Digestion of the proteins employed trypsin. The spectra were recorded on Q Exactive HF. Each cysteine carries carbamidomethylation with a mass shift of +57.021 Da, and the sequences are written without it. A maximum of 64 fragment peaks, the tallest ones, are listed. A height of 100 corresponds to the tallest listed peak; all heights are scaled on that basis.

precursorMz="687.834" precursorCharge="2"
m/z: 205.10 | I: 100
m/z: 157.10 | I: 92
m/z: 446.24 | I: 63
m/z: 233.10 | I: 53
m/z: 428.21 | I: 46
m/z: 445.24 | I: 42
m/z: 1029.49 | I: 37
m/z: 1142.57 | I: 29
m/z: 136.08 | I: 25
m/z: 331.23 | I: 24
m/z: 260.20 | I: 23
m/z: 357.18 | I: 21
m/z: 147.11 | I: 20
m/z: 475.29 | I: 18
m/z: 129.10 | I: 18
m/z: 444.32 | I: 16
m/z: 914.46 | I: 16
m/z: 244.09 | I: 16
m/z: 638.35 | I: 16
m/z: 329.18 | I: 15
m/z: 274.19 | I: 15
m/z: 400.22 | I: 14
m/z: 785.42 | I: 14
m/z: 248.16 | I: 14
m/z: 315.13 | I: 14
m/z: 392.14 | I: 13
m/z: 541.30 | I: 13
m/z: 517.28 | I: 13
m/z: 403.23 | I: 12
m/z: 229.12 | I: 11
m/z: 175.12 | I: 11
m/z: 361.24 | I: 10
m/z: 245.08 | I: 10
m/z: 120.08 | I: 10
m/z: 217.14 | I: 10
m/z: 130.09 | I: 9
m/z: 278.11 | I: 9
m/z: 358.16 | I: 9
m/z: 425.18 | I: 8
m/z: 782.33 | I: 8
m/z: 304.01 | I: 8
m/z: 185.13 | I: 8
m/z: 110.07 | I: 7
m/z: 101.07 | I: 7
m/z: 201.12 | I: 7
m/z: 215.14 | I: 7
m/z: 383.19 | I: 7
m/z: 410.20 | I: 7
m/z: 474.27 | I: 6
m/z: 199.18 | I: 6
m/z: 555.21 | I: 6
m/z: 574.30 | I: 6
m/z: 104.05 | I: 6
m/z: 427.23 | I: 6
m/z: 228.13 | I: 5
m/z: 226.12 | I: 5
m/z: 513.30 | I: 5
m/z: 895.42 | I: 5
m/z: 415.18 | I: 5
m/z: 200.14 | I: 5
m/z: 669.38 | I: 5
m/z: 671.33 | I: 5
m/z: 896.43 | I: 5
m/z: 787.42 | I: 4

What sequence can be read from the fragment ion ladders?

Precursor (2+) at m/z 687.834: neutral mass 1373.653 Da.

The y ions, taken from the C-terminus, build up from water plus a proton (19.018):
y1 147.11: +128.09 = K
y2 248.16: +101.05 = T
y3 361.24: +113.08 = L/I
y4 475.29: +114.05 = N
y5 638.35: +163.06 = Y
y6 785.42: +147.07 = F
y7 914.46: +129.04 = E
y8 1029.49: +115.03 = D
y9 1142.57: +113.08 = L/I
Difference between MH+ and the last y ion: 232.09 = maybe M + T; order not shown

Combined: (232.09 Da)LDEFYNLTK. These steps give only the mass of each gap. L stands for leucine or isoleucine, which have the same mass.

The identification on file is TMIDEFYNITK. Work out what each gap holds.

232.09 Da is TM, whose residues add up to 232.088.
Peptide mass: 1373.654 Da (calculated).

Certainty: 0.99
Explained peaks: 205.10 is a(2), 233.10 is b(2), 1029.49 is y(8), 1142.57 is y(9), 136.08 is immonium Y, 147.11 is y(1), 475.29 is y(4), 129.10 is y(1)-H2O, 914.46 is y(7), 638.35 is y(5), 329.18 is int(NIT), 785.42 is y(6), 248.16 is y(2), 392.14 is int(DEF), 361.24 is y(3), 120.08 is immonium F, 130.09 is y(1)-NH3, 358.16 is int(IDE), 425.18 is int(FYN), 555.21 is int(DEFY), 104.05 is immonium M